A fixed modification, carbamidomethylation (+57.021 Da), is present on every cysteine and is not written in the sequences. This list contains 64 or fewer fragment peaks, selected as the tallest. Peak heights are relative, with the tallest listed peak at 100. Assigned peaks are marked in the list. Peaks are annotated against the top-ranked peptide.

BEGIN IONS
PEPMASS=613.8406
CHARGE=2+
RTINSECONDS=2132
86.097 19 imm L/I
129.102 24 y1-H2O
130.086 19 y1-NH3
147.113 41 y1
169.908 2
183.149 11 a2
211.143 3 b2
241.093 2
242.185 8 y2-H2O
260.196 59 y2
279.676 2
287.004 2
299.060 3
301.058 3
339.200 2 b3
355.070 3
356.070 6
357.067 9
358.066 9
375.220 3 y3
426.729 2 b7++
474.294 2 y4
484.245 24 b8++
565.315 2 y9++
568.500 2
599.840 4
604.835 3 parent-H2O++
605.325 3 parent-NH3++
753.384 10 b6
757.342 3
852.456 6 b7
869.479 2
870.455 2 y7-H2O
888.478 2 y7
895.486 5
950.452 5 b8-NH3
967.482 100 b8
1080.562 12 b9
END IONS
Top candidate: PIQREEVDIK
Assignment confidence: 99%
Alternatives: none in contention
Mods: none
Monoisotopic mass: 1225.6667 Da
Precursor error: -0.0 ppm
Bonds covered: 7 of 9
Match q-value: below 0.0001
Protein: Phosphoglycolate phosphatase (BATR1942_20735, A0ABM5M4H1)
Residues: 2-11
Order not shown by the fragments: R4-E6

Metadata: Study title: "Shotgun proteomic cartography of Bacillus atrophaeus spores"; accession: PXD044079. The origin of the sample is Bacillus atrophaeus ATCC 9372. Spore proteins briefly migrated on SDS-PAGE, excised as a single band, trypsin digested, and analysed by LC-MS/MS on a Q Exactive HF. Sample conditions: strain: ATCC 9372; material: spores; extract: SDS-PAGE single band, trypsin digest. Peptides were generated by digestion with trypsin. These spectra were measured on Q Exactive HF.